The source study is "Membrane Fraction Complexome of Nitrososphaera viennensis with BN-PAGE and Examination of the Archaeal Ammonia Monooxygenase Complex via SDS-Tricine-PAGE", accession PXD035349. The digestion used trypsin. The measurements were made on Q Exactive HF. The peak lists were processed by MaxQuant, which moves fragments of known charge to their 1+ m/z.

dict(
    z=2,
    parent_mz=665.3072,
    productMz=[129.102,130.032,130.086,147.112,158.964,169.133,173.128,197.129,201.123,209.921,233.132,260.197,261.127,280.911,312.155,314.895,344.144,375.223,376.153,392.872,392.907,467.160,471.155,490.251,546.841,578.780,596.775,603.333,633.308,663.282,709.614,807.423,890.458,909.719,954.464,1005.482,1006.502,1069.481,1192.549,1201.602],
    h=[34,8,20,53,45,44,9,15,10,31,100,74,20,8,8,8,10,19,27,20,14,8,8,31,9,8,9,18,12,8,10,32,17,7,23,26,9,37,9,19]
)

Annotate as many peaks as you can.
y1 +K = 147.112, y2 +I = 260.197, y3 +D = 375.223, y4 +D = 490.251, y5 +I = 603.333, y7 +GF = 807.423, y8 +M[+15.9949] = 954.464, y9 +D = 1069.481, b2 +M[+15.9949]L = 261.127, b3 +D = 376.153, y1-H2O = 129.102, y1-NH3 = 130.086, y8-CH4SO = 890.458, y9-CH4SO = 1005.482, b2-CH4SO = 197.129, b3-CH4SO = 312.155, b6-CH4SO = 663.282, a2 = 233.132, precursor-CH4SO++ = 633.308, internal IDD = 344.144, internal DM[+15.9949]GF = 467.160

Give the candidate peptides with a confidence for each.
M[+15.9949]LDM[+15.9949]GFIDDIK (very high)

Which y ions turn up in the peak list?
y1, y2, y3, y4, y5, y7, y8 and y9.

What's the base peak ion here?
The peak at m/z 233.132 belongs to a2, i.e. the first 2 residues (ML), charge 1+, minus CO.

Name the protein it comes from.
DEAD-box ATP-dependent RNA helicase (NVIE_022610, A0A060HM29), residues 156 to 166.